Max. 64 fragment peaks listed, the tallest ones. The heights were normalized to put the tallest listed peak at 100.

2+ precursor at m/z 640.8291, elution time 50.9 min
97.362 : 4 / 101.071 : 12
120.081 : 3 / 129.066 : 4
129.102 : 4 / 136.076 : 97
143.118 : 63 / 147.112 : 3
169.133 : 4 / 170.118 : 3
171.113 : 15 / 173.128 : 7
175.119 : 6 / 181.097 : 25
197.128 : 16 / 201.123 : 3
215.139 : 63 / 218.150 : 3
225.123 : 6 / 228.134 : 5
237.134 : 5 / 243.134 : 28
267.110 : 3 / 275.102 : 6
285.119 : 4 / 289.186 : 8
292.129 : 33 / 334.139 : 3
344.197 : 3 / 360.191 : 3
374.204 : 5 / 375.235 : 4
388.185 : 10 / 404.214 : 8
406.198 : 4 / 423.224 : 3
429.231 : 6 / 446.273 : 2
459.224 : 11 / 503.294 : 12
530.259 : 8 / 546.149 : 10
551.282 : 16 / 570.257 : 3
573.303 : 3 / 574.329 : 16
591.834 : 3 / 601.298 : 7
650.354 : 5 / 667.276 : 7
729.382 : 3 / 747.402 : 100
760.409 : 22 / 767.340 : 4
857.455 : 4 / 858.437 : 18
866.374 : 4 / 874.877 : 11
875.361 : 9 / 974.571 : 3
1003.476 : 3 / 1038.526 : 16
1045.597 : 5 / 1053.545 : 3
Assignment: EIYQPVFDAAK
Posterior probability: 0.99
Other contenders: -
Mods: none
Chemical formula: C60H89N13O18
Monoisotopic mass: 1279.6449 Da
Mass error: -0.9 ppm
Protein's organism: Paracoccus denitrificans
Order not shown by the fragments: E1-I2
Ion assignments:
147.112: y1
218.150: y2
289.186: y3
404.214: y4
551.282: y5
650.354: y6
747.402: y7
374.204: y7^2
1038.526: y9
243.134: b2
406.198: b3
129.102: y1-H2O
201.123: y2-NH3
857.455: y8-H2O
858.437: y8-NH3
429.231: y8-H2O^2
225.123: b2-H2O
388.185: b3-H2O
215.139: a2
169.133: int. PV-CO
197.128: int. PV
292.129: int. YQ
334.139: int. FDA
344.197: int. PVF
459.224: int. PVFD
530.259: int. PVFDA
601.298: int. PVFDAA
101.071: imm Q
120.081: imm F
136.076: imm Y

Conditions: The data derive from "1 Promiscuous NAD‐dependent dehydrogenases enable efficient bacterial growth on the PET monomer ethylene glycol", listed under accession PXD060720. Taxon: Paracoccus denitrificans SD1. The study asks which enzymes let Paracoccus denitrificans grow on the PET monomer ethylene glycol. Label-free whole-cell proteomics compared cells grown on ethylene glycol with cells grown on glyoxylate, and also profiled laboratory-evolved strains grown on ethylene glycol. Sample conditions: material: cells. enzyme=trypsin. MS/MS on Orbitrap Exploris 480, fragmentation by HCD.